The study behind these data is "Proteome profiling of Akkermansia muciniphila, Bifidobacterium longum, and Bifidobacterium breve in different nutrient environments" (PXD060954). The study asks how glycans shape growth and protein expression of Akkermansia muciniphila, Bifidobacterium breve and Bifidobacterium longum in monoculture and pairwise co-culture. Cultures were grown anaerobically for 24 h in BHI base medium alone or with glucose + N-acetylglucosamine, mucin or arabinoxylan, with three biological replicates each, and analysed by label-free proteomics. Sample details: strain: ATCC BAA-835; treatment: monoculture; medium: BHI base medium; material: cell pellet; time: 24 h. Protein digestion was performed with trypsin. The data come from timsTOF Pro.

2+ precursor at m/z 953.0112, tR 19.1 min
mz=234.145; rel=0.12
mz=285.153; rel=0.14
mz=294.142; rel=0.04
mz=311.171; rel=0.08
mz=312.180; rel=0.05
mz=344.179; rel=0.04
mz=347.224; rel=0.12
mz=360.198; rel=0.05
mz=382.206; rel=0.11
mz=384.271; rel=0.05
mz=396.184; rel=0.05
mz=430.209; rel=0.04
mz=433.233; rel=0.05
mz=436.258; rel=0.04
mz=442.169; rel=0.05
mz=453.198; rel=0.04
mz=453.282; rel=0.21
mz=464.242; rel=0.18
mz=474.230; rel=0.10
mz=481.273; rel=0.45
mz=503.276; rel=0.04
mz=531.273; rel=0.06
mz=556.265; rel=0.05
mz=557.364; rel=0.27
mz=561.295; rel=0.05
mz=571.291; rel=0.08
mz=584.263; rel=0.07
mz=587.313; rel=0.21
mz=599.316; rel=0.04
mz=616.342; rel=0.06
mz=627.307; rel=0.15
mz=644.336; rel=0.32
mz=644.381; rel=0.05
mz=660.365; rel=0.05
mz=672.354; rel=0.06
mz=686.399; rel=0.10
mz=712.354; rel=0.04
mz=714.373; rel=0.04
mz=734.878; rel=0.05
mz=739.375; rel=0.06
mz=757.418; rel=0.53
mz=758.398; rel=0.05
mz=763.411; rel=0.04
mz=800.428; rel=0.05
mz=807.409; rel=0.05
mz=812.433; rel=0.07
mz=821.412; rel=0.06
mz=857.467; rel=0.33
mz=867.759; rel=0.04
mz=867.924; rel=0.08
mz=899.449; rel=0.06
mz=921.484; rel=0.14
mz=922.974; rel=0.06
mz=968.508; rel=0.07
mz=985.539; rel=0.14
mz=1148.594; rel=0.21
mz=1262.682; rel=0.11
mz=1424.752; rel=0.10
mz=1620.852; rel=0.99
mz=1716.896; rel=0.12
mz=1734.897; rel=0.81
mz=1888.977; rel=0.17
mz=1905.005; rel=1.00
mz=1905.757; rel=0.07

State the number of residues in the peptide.
17 amino acid residues.

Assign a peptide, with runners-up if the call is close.
* AVNPVYIYQGNEPLISK [99%]

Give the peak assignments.
m/z 234.15: y2
m/z 285.15: b3
m/z 311.17: int(VNP)
m/z 347.22: y3
m/z 382.21: b4
m/z 453.28: a5
m/z 464.24: b5-17
m/z 474.23: int(NPVY)
m/z 481.27: b5
m/z 557.36: y5
m/z 616.34: a6
m/z 627.31: b6-17
m/z 644.34: b6
m/z 686.40: y6
m/z 757.42: b7
m/z 857.47: y8
m/z 968.51: y9-17
m/z 985.54: y9
m/z 1148.59: y10
m/z 1424.75: y12
m/z 1620.85: y14
m/z 1716.90: y15-18
m/z 1734.90: y15
m/z 1905.01: precursor